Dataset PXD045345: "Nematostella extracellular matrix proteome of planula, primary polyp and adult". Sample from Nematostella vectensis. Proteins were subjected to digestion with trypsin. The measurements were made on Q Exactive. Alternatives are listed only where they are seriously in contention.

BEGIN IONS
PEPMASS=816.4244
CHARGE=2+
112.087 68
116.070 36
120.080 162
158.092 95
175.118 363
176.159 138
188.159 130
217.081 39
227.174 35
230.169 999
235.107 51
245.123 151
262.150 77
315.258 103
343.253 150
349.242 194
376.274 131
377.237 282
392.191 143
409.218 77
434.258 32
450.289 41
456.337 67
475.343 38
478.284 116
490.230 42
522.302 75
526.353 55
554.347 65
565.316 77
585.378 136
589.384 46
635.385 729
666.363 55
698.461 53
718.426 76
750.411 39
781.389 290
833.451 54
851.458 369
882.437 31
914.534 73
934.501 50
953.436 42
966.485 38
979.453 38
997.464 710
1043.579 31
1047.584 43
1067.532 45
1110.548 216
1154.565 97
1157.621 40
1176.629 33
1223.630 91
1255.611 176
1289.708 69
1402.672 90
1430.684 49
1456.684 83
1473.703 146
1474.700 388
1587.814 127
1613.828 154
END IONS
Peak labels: 175.12 (y1), 262.15 (y2), 409.22 (y3), 522.30 (y4), 635.39 (y5), 750.41 (y6), 851.46 (y7), 966.49 (y8), 1067.53 (y9), 1154.57 (y10), 1255.61 (y11), 377.24 (b1), 478.28 (b2), 565.32 (b3), 666.36 (b4), 781.39 (b5), 882.44 (b6), 997.46 (b7), 1110.55 (b8), 1223.63 (b9), 158.09 (y1-17), 245.12 (y2-17), 392.19 (y3-17), 833.45 (y7-18), 979.45 (b7-18), 349.24 (a1), 450.29 (a2), 217.08 (internal TD), 227.17 (internal II), 235.11 (internal FS), 112.09 (imm(R-17)), 120.08 (imm(F)), 230.17 (whole tag)
Call: (tmt)-FTSTDTDIIFSR
Confidence: very strong
PTMs: a TMT 6/10/11-plex tag on the N-terminus; Monoisotopic mass: 1630.8405 Da; Backbone bonds with an ion: 11 of 11; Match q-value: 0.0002; Protein match: Tubulin polymerization-promoting protein family member 3 (NEMVEDRAFT_v1g235494, A7SHU5); Residues: 46-57; Species: Nematostella vectensis